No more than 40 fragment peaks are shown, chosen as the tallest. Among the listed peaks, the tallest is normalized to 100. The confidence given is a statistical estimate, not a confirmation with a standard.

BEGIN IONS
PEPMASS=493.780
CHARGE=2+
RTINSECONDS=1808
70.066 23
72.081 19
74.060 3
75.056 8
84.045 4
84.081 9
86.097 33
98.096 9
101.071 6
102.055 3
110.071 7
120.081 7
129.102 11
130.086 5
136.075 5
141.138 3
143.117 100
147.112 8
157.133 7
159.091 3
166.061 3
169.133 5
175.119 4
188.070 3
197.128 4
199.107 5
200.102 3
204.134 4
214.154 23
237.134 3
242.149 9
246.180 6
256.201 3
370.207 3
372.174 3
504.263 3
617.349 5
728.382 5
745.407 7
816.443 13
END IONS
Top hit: (cam)-IAQLEEVK
Conf.: 0.85
PTMs: carbamidomethylation on the N-terminus; Explained intensity: 72%; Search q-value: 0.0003; Measured neutral mass: 985.545 Da; Residues whose order the peaks leave open: none
Fragment assignments: 143.117 = a1; 86.097 = imm L/I; 214.154 = a2; 72.081 = imm V; 816.443 = y7; 129.102 = y1-H2O; 242.149 = b2; 84.081 = imm K-NH3; 147.112 = y1; 745.407 = y6; 101.071 = imm Q; 246.180 = y2; 130.086 = y1-NH3; 728.382 = y6-NH3; 617.349 = y5; 84.045 = imm E-H2O; 504.263 = y4; 102.055 = imm E; 372.174 = internal LEE; 200.102 = internal AQ; 370.207 = b3

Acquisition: Digestion: trypsin. For these spectra the fragmentation method was HCD.